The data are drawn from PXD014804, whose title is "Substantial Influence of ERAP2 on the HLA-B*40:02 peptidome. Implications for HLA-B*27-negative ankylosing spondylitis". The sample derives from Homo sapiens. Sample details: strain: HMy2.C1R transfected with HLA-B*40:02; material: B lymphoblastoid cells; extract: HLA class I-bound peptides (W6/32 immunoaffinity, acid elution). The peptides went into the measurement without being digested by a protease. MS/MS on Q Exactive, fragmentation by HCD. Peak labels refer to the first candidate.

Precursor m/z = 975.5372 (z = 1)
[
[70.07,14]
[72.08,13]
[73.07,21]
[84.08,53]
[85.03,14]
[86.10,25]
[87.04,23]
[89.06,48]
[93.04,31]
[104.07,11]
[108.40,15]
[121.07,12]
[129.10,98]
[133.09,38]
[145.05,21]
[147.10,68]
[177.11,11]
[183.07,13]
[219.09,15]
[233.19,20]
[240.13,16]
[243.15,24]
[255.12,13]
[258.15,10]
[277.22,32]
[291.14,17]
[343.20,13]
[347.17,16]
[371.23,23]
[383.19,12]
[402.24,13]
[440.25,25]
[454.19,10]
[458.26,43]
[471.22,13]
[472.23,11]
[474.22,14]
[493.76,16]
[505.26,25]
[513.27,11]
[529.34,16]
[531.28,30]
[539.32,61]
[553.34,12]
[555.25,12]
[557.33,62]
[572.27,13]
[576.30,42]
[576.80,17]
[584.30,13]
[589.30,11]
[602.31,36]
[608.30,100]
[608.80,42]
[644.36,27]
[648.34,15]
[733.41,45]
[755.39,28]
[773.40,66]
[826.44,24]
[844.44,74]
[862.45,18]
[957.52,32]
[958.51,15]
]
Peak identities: [(733.41, "y7"), (862.45, "y8"), (371.23, "b3"), (458.26, "b4"), (557.33, "b5"), (644.36, "b6"), (773.40, "b7"), (844.44, "b8"), (440.25, "b4-H2O"), (539.32, "b5-H2O"), (755.39, "b7-H2O"), (826.44, "b8-H2O"), (957.52, "precursor-H2O"), (958.51, "precursor-NH3"), (402.24, "internal KSVS"), (72.08, "imm(V)"), (84.08, "imm(K-NH3)"), (86.10, "imm(L/I)")]
Possible peptides:
#1 IEKSVSEAL | almost certain, 99%
PTMs: none; Theoretical neutral mass: 974.5284 Da; Precursor error: +1.5 ppm; Matched intensity: 37%; Bond coverage: 8 of 8; Neutral mass: 974.530 Da; Residues the ladder does not order: none